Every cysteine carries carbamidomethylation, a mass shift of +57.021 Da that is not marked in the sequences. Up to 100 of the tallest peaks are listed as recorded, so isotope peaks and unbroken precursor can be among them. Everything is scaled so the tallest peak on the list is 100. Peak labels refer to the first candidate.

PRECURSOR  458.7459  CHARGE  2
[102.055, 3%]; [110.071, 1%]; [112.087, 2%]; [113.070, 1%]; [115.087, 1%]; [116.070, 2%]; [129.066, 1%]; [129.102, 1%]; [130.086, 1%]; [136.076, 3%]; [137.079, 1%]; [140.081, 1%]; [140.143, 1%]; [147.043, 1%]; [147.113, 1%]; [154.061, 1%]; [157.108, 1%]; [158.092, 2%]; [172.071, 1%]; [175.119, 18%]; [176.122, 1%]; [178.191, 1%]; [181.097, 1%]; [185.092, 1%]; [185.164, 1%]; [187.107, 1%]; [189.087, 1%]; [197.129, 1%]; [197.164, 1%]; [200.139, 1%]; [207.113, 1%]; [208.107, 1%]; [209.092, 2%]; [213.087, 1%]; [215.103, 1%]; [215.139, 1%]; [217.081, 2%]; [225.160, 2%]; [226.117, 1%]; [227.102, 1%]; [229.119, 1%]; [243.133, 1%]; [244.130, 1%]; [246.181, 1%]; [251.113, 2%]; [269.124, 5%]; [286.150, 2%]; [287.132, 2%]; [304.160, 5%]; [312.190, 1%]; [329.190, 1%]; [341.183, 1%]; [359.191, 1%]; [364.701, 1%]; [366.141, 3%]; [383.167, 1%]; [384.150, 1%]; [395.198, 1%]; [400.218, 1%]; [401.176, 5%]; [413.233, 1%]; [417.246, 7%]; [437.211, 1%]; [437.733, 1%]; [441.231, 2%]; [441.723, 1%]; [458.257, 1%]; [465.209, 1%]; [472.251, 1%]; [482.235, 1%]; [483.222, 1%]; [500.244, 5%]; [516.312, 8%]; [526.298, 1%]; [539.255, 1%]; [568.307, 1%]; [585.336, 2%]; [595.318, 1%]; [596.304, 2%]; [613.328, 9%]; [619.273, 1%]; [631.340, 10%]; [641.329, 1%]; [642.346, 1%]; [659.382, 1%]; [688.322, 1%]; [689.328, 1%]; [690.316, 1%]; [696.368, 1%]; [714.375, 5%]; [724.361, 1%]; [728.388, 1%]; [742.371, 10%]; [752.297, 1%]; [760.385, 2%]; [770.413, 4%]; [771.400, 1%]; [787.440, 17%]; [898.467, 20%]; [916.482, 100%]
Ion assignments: 175.119 y_1 | 304.160 y_2 | 417.246 y_3 | 516.312 y_4 | 631.340 y_5 | 787.440 y_6 | 286.150 b_2 | 401.176 b_3 | 500.244 b_4 | 613.328 b_5 | 742.371 b_6 | 157.108 y_1-H2O | 158.092 y_1-NH3 | 287.132 y_2-NH3 | 400.218 y_3-NH3 | 770.413 y_6-NH3 | 269.124 b_2-NH3 | 383.167 b_3-H2O | 384.150 b_3-NH3 | 482.235 b_4-H2O | 483.222 b_4-NH3 | 595.318 b_5-H2O | 596.304 b_5-NH3 | 724.361 b_6-H2O | 102.055 a_1 | 472.251 a_4 | 585.336 a_5 | 714.375 a_6 | 916.482 parent | 187.107 int. DV-CO | 215.103 int. DV | 215.139 int. LE-CO | 243.133 int. LE | 112.087 immonium R-NH3 | 176.122 y_1 isotope
Shortlist:
  ERDVLER [99%]
Molecular formula: C37H65N13O14 | Error: -0.2 ppm | Cleavages seen: 6 of 6 | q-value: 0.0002 | Precursor neutral mass: 915.477 Da | Residues the ladder does not order: none

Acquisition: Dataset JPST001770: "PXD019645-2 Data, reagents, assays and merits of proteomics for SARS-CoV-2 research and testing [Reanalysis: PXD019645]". Proteins were proteolysed with trypsin. Spectrometer: Orbitrap Fusion Lumos.